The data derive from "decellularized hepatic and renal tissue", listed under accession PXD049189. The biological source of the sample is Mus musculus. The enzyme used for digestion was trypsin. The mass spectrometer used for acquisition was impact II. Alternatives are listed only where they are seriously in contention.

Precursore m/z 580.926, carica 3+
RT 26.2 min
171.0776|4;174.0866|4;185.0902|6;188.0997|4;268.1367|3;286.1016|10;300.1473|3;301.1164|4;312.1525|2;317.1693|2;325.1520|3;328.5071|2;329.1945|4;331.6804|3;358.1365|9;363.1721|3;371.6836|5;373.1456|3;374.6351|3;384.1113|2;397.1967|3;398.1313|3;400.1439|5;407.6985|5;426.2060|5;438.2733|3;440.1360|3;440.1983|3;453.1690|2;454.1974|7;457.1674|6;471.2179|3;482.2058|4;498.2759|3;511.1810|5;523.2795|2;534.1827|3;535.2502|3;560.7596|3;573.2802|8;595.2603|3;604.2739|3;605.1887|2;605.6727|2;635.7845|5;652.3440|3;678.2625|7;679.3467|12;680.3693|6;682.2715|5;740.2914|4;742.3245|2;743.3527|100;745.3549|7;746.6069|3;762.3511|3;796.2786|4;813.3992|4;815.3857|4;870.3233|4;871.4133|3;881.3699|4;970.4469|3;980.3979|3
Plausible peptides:
1) GENGLP(ox)GDNGAP(ox)GPM(ox)GPR (25%)
2) GENGLP(ox)GDNGAP(ox)GP(ox)MGPR (10%)
The peaks do not settle the modification site.
Marked peaks (best match): 171.0776 [int P(ox)G], 286.1016 [int P(ox)GD], 301.1164 [b3], 329.1945 [y3], 358.1365 [b4], 407.6985 [y8++], 454.1974 [b5-NH3], 457.1674 [int P(ox)GDNG], 471.2179 [b5], 573.2802 [y5], 635.7845 [y13++], 743.3527 [y7], 871.4133 [y9], 980.3979 [b11-H2O]